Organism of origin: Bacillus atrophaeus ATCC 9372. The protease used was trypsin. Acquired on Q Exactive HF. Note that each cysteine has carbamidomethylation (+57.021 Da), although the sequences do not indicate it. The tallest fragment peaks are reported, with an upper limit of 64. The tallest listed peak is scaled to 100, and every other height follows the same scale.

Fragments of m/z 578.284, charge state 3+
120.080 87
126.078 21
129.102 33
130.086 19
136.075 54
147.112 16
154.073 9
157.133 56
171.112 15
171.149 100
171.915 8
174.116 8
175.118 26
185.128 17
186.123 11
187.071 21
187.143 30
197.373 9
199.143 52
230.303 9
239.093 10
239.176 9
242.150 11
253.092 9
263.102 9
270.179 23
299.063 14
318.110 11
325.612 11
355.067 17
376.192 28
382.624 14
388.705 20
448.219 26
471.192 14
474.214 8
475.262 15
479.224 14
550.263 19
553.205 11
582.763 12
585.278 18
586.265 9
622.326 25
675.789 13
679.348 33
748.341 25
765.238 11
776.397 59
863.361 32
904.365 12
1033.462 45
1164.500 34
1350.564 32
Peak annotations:
  147.112 y1 +K
  448.219 y3 +WD
  585.278 y4 +H
  748.341 y5 +Y
  863.361 y6 +D
  1033.462 y8 +GL
  1164.500 y9 +M
  582.763 y9^2
  1350.564 y11 +GE
  675.789 y11^2
  199.143 b2 +VV
  270.179 b3 +A
  129.102 y1-18
  130.086 y1-17
  171.149 a2
  242.150 internal AIG
  318.110 internal GEM
  136.075 imm. Y
Potential peptides:
#1 VVAIGEMGLDYHWDK, 99%
Formula: C79H117N19O23S
Theoretical neutral mass: 1731.8290 Da
Explained intensity: 44%
Bond coverage: 10 of 14
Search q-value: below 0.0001
Protein: Metal-dependent DNase (BATR1942_18805, A0ABM5M3G0)
Taxon: Bacillus atrophaeus
Residues whose order the peaks leave open: G5-E6, G8-L9, W13-D14